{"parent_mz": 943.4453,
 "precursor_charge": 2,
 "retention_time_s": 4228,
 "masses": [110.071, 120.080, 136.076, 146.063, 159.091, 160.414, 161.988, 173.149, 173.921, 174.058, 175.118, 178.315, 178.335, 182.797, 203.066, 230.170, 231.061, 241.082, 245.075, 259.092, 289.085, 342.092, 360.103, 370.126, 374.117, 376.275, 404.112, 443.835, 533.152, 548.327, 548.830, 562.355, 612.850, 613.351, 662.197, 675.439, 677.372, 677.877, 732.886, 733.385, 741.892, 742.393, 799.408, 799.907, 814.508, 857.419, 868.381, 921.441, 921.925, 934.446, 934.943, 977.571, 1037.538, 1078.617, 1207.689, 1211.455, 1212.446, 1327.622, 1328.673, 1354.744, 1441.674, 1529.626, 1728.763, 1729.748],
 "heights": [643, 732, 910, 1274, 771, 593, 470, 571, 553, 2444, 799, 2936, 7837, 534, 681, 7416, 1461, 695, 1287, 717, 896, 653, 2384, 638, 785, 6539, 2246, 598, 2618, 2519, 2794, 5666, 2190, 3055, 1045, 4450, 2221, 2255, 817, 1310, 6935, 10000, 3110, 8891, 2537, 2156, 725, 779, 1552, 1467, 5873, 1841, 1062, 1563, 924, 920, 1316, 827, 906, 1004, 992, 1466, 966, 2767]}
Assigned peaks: 136.08 = imm(Y), 146.06 = a1, 159.09 = imm(W), 174.06 = b1, 203.07 = internal DD-CO, 230.17 = whole tag, 231.06 = internal DD, 241.08 = internal EE-H2O, 245.08 = internal DE, 259.09 = internal EE, 289.09 = b2, 342.09 = internal DDE-H2O, 360.10 = internal DDE, 374.12 = internal DEE, 376.28 = y1, 404.11 = b3, 533.15 = b4, 548.33 = y6(2+), 548.83 = y6(2+)+i, 562.36 = y2, 612.85 = y7(2+), 613.35 = y7(2+)+i, 662.20 = b5, 675.44 = y3, 677.37 = y8(2+), 677.88 = y8(2+)+i, 732.89 = y9-H2O(2+), 733.39 = y9-NH3(2+), 741.89 = y9(2+), 742.39 = y9(2+)+i, 799.41 = y10(2+), 814.51 = y4-NH3, 934.45 = prec-H2O(2+), 977.57 = y5-NH3, 1078.62 = y6-NH3, 1211.46 = b9
Rank 1: (ac)-MDDEEETYRLWK(tmt)
Confidence: firm
Monoisotopic mass: 1884.8767 Da | Mass error: -0.3 ppm | Protein: DNA-directed RNA polymerases I, II, and III subunit RPABC1 (POLR2E, P19388) | Organism: Homo sapiens

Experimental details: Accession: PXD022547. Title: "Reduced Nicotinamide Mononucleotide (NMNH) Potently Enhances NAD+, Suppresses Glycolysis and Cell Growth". Sample: Homo sapiens. Sample conditions: material: cultured cells. Digestion was done with trypsin. MS/MS on Orbitrap Fusion Lumos, fragmentation by HCD.